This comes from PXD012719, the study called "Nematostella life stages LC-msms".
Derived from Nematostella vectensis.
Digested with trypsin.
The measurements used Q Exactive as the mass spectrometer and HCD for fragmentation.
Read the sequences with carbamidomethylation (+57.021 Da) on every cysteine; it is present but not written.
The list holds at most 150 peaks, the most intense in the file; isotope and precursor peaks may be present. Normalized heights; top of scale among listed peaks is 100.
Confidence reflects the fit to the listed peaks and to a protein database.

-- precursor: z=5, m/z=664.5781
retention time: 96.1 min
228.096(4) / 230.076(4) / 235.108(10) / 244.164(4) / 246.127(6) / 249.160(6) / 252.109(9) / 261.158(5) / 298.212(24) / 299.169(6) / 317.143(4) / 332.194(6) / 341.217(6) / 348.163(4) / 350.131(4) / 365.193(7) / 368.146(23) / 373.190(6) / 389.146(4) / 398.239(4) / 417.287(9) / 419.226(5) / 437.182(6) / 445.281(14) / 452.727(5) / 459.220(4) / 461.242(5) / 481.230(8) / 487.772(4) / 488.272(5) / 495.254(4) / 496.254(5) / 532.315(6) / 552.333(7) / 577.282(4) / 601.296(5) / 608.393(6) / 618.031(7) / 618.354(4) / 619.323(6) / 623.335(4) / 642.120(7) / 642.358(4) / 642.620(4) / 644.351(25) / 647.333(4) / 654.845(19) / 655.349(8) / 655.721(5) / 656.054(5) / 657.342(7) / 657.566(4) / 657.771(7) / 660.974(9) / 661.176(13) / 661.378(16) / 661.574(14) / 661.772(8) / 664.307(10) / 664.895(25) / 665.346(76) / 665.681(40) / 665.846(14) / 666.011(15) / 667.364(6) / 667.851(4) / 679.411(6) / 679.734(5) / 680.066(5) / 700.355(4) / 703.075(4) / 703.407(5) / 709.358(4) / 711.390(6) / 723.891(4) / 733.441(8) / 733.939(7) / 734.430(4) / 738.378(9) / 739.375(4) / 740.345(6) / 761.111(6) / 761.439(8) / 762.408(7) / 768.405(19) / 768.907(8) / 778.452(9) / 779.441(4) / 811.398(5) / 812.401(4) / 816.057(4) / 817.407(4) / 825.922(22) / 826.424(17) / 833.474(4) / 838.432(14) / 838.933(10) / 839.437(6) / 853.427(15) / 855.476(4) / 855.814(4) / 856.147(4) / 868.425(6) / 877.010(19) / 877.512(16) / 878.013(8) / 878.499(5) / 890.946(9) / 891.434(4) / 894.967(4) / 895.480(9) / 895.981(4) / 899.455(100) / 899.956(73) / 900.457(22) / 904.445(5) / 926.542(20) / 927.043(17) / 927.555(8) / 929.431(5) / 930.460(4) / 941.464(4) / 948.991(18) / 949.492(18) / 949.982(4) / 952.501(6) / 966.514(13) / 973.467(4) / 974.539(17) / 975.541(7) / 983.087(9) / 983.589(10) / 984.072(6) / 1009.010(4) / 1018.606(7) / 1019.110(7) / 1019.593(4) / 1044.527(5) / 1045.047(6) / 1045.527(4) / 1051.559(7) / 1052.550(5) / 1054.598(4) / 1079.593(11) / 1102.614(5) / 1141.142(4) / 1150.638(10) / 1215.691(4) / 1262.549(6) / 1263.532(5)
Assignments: 926.542 = y16++, 877.010 = y15++, 927.043 = y16++ iso1, 974.539 = y8+, 877.512 = y15++ iso1, 661.378 = parent-NH3^5 iso1, 661.574 = parent-NH3^5 iso2, 661.176 = parent-NH3^5, 983.589 = y17++ iso1, 983.087 = y17++, 660.974 = parent-H2O^5, 738.378 = b7-NH3+, 878.013 = y15++ iso2, 761.439 = y21+++ iso1, 733.441 = y12++, 661.772 = parent-NH3^5 iso3, 733.939 = y12++ iso1, 1018.606 = y18++, 975.541 = y8+ iso1, 618.031 = y16+++, 1019.110 = y18++ iso1, 761.111 = y21+++, 299.169 = b3+, 679.411 = y18+++, 656.054 = y17+++ iso1, 1102.614 = y9+, 655.721 = y17+++, 461.242 = b9-H2O++, 703.407 = y19+++ iso1, 855.476 = y24+++, 1141.142 = y21++, 855.814 = y24+++ iso1, 487.772 = y8++, 398.239 = b4+, 703.075 = y19+++, 856.147 = y24+++ iso2, 739.375 = b7-NH3+ iso1, 495.254 = b5-H2O+
Leading candidate: QAVVDKNPSVSSAALVSSLHLLKPNFDVVKR - 90%
Mods: none; Elemental formula: C148H248N42O44; Precursor mass error: +2.5 ppm; Intensity explained: 22%; Bonds covered: 12 of 30; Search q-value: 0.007; Source protein: Coatomer subunit gamma (NEMVEDRAFT_v1g186367, A7S6Q5); Taxon: Nematostella vectensis; Residues the ladder does not order: Q1-V3, D5-N7, P8-V10, S17-L19, H20-L22, P24-R31